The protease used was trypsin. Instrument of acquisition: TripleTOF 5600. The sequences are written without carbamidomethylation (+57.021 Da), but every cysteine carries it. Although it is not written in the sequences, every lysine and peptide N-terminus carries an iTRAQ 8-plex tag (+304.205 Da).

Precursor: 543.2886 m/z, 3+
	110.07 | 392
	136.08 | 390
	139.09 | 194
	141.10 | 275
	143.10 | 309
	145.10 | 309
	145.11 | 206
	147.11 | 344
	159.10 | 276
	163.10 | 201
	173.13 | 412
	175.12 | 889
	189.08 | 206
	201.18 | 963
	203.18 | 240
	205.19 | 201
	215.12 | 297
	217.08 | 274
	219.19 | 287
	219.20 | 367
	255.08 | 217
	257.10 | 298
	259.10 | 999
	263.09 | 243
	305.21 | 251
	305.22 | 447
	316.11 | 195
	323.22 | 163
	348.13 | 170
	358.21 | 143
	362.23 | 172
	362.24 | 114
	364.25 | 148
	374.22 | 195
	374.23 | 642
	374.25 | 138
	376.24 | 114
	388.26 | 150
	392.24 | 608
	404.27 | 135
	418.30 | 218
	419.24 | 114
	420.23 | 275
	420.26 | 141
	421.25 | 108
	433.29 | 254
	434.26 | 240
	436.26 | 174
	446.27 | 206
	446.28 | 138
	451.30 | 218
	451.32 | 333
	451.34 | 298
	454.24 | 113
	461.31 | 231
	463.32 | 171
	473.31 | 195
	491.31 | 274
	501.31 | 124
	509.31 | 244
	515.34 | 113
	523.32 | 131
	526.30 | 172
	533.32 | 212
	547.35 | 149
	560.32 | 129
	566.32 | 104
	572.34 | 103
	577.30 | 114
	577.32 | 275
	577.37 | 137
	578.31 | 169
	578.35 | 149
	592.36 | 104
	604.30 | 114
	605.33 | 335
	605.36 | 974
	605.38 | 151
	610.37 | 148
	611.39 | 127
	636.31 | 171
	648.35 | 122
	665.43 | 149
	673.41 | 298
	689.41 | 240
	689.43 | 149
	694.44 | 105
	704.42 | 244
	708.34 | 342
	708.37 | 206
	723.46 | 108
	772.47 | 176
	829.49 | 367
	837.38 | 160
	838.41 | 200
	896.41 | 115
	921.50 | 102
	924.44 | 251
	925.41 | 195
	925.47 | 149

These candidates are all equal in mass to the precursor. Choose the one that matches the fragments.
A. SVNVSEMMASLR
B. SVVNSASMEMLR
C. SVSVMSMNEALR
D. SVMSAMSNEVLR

Best fit: A
b and y ion matches: 10 for A, 7 for B, 4 for C and 3 for D.

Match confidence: secure, 99%
Fragment annotation: b3 at 605.36, y1 at 175.12, b1 at 392.24, y6 at 708.34, y5 at 577.32, b2 at 491.31, intact tag at 305.21, y8 at 924.44, b4 at 704.42, y4 at 446.27, b2-H2O at 473.31, a2 at 463.32, y7 at 837.38, a1 at 364.25, y3-NH3 at 358.21, a3 at 577.37